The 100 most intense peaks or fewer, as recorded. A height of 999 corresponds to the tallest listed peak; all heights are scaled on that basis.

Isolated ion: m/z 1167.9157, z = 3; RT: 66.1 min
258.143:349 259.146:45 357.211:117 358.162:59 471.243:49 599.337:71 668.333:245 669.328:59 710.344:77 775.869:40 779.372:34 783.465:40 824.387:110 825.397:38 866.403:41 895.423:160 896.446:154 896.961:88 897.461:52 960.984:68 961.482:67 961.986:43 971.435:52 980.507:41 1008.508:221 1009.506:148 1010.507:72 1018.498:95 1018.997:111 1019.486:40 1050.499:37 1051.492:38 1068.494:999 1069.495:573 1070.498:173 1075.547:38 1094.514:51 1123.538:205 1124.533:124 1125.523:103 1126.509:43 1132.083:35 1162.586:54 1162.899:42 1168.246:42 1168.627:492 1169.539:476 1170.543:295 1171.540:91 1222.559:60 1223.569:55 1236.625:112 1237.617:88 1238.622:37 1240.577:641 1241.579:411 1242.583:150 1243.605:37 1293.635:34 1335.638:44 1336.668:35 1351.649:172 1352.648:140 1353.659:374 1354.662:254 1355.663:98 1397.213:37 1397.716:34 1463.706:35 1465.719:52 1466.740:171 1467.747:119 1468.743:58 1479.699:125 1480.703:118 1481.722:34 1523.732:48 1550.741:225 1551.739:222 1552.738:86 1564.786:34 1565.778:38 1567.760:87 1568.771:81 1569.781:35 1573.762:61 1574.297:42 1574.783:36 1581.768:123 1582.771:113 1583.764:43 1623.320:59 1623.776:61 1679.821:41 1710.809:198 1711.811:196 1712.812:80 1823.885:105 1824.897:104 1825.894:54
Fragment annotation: y(6) at 668.333 | y(9) +STD at 971.435 | y(10) +P at 1068.494 | y(11) +T at 1169.539 | y(12) +A at 1240.577 | y(13) +L at 1353.659 | y(14) +L at 1466.740 | y(15) +D at 1581.768 | y(16) +E at 1710.809 | y(17) +I at 1823.885 | b(2) +(+57.02)-TV at 258.143 | b(3) +V at 357.211 | b(6) +TDH at 710.344 | b(7) +N at 824.387 | b(8) +A at 895.423 | b(9) +I at 1008.508 | b(10) +D at 1123.538 | b(11) +L at 1236.625 | b(12) +D at 1351.649 | b(13) +Q at 1479.699 | b(14) +A at 1550.741 | b(14)++ at 775.869 | b(17)++ +KIE at 960.984 | b(18)++ +D at 1018.498 | y(8)-H2O at 866.403 | y(12)-H2O at 1222.559 | y(13)-H2O at 1335.638 | a(9) at 980.507 | internal IED at 358.162 | internal IEDL at 471.243 | b(2) iso1 at 259.146 | b(7) iso1 at 825.397 | b(17)++ iso1 at 961.482 | b(17)++ iso2 at 961.986 | b(9) iso1 at 1009.506 | b(9) iso2 at 1010.507 | b(18)++ iso1 at 1018.997 | y(10) iso1 at 1069.495 | y(10) iso2 at 1070.498 | b(10) iso1 at 1124.533 | y(11) iso1 at 1170.543 | y(11) iso2 at 1171.540 | y(12)-H2O iso1 at 1223.569 | y(12) iso1 at 1241.579 | y(12) iso2 at 1242.583 | b(12) iso1 at 1352.648 | y(13) iso1 at 1354.662 | y(13) iso2 at 1355.663 | y(14) iso1 at 1467.747 | y(14) iso2 at 1468.743 | b(13) iso1 at 1480.703 | b(14) iso1 at 1551.739 | b(14) iso2 at 1552.738 | y(15) iso1 at 1582.771 | y(15) iso2 at 1583.764 | y(16) iso1 at 1711.811 | y(16) iso2 at 1712.812 | y(17) iso1 at 1824.897 | y(17) iso2 at 1825.894
Candidates, best first:
* (+57.02)-TVVTDHNAIDLDQAKIEDLLATPSTDTFSSAR: likely
Precursor neutral mass: 3500.725 Da

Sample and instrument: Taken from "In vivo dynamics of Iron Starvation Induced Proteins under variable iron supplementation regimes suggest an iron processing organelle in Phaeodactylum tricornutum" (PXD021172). The sample was taken from Phaeodactylum tricornutum. Recorded for this sample: material: cells. Digestion enzyme: trypsin. The measurements were made on Q Exactive Plus.